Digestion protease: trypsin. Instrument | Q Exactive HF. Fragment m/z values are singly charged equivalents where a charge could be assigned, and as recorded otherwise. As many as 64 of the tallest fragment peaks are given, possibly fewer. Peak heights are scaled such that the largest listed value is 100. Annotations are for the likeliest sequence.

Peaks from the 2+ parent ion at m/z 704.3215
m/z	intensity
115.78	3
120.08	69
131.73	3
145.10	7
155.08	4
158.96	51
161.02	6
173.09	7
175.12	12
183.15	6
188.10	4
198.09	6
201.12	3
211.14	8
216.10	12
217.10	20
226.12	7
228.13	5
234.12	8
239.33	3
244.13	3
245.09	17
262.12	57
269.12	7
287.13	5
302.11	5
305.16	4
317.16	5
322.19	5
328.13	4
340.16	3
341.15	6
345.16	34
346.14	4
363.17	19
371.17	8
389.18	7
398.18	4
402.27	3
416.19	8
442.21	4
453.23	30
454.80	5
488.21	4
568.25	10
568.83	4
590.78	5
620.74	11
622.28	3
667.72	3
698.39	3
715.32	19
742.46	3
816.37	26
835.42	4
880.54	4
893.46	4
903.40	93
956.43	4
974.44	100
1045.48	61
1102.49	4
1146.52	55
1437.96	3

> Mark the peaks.
175.12 y1 +R; 322.19 y2 +F; 453.23 y3 +M; 568.25 y4 +D; 715.32 y5 +F; 816.37 y6 +T; 903.40 y7 +S; 974.44 y8 +A; 1045.48 y9 +A; 1146.52 y10 +T; 262.12 b2 +FN; 363.17 b3 +T; 305.16 y2-NH3; 956.43 y8-H2O; 245.09 b2-NH3; 345.16 b3-H2O; 346.14 b3-NH3; 416.19 b4-H2O; 488.21 b5-NH3; 234.12 a2; 145.10 TA-CO internal; 155.08 TA-H2O internal; 173.09 TA internal; 188.10 NT-CO internal; 198.09 NT-H2O internal; 216.10 NT internal; 226.12 TAA-H2O internal; 244.13 TAA internal; 269.12 NTA-H2O internal; 287.13 NTA internal; 120.08 imm. F

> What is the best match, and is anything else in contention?
1) FNTAASTFDMFR - near certain, 99%

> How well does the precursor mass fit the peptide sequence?
The calculated m/z equals 704.3217; accordingly, the error equals -0.3 ppm.

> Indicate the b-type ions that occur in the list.
b2 and b3.

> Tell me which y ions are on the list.
y1, y2, y3, y4, y5, y6, y7, y8, y9 and y10.